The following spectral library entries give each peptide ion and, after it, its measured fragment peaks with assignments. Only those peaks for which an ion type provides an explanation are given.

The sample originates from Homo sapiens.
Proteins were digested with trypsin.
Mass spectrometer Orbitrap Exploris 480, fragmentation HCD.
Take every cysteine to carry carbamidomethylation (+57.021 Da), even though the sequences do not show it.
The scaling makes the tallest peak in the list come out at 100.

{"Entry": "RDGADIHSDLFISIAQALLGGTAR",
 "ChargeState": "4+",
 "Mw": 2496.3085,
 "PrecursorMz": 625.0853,
 "mz_array": [120.08, 173.13, 175.12, 200.10, 201.12, 271.14, 404.22, 443.24, 444.22, 461.24, 484.21, 515.22, 540.76, 574.33, 614.29, 670.83, 687.41, 705.34, 714.35, 751.39, 758.45, 761.88, 770.89, 806.40, 870.44, 886.50, 905.95],
 "intensity_array": [29, 5, 15, 17, 5, 8, 9, 4, 4, 87, 21, 11, 37, 53, 45, 26, 26, 100, 42, 6, 26, 25, 10, 17, 9, 15, 6],
 "annotation": ["imm. F", "internal IS-CO", "y1", "internal AQ", "internal IS", "internal AQA", "y4", "y5-H2O", "y5-NH3", "y5", "b9++", "b5", "b10++", "y6", "b11++", "b12++", "y7", "b13-H2O++", "b13++", "b22+++", "y8", "b14-H2O++", "b14++", "b15++", "b16++", "y9", "b17++"]}
Reliability: 99%